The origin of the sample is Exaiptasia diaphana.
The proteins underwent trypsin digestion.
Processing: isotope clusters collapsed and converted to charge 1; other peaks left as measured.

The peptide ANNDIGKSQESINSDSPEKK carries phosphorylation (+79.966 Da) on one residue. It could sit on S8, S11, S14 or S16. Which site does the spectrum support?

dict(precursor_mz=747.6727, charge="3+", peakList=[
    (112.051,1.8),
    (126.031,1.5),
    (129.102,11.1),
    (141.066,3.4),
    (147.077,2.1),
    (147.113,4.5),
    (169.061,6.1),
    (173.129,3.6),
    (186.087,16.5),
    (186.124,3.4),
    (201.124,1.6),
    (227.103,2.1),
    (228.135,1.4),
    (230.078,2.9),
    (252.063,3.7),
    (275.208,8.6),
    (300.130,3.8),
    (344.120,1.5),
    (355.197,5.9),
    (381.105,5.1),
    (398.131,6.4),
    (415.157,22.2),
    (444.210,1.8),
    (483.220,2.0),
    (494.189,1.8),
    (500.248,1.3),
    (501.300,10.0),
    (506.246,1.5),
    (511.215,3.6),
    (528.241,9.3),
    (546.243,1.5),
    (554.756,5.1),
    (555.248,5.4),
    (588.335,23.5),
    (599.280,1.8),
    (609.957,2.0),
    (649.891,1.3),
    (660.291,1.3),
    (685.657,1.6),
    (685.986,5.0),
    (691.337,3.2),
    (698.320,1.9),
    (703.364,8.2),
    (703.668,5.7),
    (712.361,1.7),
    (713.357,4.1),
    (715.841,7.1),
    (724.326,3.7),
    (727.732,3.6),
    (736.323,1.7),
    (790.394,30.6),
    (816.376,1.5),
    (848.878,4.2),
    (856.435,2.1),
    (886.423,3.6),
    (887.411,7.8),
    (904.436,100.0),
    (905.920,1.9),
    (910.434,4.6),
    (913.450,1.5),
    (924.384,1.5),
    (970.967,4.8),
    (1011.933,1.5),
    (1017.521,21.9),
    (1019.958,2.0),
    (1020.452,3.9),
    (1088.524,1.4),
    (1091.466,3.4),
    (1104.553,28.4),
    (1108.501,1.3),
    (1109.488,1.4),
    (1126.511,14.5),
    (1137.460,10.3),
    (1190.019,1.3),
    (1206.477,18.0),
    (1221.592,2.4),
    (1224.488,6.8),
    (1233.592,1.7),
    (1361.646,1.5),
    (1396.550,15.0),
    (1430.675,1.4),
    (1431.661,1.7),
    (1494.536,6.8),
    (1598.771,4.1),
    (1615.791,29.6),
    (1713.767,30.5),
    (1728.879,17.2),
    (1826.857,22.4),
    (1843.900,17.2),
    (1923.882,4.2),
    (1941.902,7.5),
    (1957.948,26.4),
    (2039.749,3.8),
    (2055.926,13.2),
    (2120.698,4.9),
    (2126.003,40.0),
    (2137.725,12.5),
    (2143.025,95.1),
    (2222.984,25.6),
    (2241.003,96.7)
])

With the modification at S8, the peptide reads ANNDIGKS(ph)QESINSDSPEKK. y10 at 1104.553, b10 at 1137.460 and y11 at 1233.592: consistent with S8, not with S11. ion(s): y7 at 790.394, y8 at 904.436 and y10 at 1104.553 | fits: S8 | does not fit: S14. Checked against y7 at 790.394, y8 at 904.436 and y10 at 1104.553: S8 fits, no fit for S16.

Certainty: 99%
Interpreted peaks:
129.102,y1-H2O
147.113,y1
169.061,b2-NH3
173.129,int(SI-CO)
186.087,b2
186.124,int(GK)
201.124,int(SI)
227.103,int(PE)
228.135,int(IN)
230.078,int(ND)
275.208,y2
300.130,b3
344.120,int(NND)
355.197,int(PEK)
398.131,b4-NH3
415.157,b4
444.210,y8-NH3++
500.248,a5
501.300,y4
511.215,b5-NH3
528.241,b5
588.335,y5
660.291,b12-H2O++
703.364,y6
713.357,b7
715.841,y13-H3PO4++
790.394,y7
848.878,y15-NH3++
886.423,y8-H2O
887.411,y8-NH3
904.436,y8
910.434,b9-H3PO4
1017.521,y9
1019.958,y18-NH3++
1020.452,y18-NH3++ isotope
1104.553,y10
1126.511,b11-H3PO4
1137.460,b10
1206.477,b11-H2O
1224.488,b11
1233.592,y11
1361.646,y12
1430.675,y13-H3PO4
1615.791,y15-H3PO4
1713.767,y15
1728.879,y16-H3PO4
1826.857,y16
1843.900,y17-H3PO4
1923.882,y17-H2O
1957.948,y18-H3PO4
2055.926,y18
2241.003,parent